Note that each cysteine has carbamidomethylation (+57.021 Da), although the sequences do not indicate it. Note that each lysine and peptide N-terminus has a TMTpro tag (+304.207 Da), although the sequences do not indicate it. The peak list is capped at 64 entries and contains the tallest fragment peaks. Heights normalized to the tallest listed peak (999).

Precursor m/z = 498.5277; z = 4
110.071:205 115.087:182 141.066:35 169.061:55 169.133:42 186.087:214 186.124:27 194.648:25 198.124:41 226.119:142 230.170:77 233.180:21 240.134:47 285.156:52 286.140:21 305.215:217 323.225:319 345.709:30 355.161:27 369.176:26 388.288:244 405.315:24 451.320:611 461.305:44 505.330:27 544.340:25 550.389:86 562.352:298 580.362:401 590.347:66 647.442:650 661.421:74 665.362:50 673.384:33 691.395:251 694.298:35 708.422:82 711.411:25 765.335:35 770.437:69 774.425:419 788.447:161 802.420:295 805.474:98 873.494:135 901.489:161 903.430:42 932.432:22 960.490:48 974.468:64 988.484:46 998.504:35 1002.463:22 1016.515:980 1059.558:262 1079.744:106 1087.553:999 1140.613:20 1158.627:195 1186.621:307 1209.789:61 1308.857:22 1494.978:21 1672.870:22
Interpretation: LSCHVDAVPQEK 0.99
Mass error: +0.7 ppm
Intensity explained: 68%
Neutral mass: 1990.082 Da
Fragment matches:
| m/z | ion |
|---|---|
| 110.071 | imm. H |
| 198.124 | PQ-CO internal |
| 226.119 | PQ internal |
| 286.140 | VDA internal |
| 305.215 | whole tag |
| 345.709 | y3-H2O 2+ |
| 355.161 | PQE internal |
| 451.320 | y1 |
| 505.330 | b2 |
| 562.352 | y2-H2O |
| 580.362 | y2 |
| 665.362 | b3 |
| 691.395 | y3-NH3 |
| 708.422 | y3 |
| 774.425 | a4 |
| 788.447 | y4-NH3 |
| 802.420 | b4 |
| 805.474 | y4 |
| 873.494 | a5 |
| 901.489 | b5 |
| 998.504 | b6-H2O |
| 1016.515 | b6 |
| 1059.558 | a7 |
| 1087.553 | b7 |
| 1158.627 | a8 |
| 1186.621 | b8 |

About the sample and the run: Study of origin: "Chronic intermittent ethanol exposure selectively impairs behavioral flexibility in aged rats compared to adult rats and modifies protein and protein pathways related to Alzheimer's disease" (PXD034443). The analysed material came from Rattus norvegicus. The sample: material: hippocampus; time: young adult (8 weeks old at start); tmt mix: ethanol gavage and water gavage rats; fraction: 1. The peptides result from digestion with trypsin. Acquired on Q Exactive HF.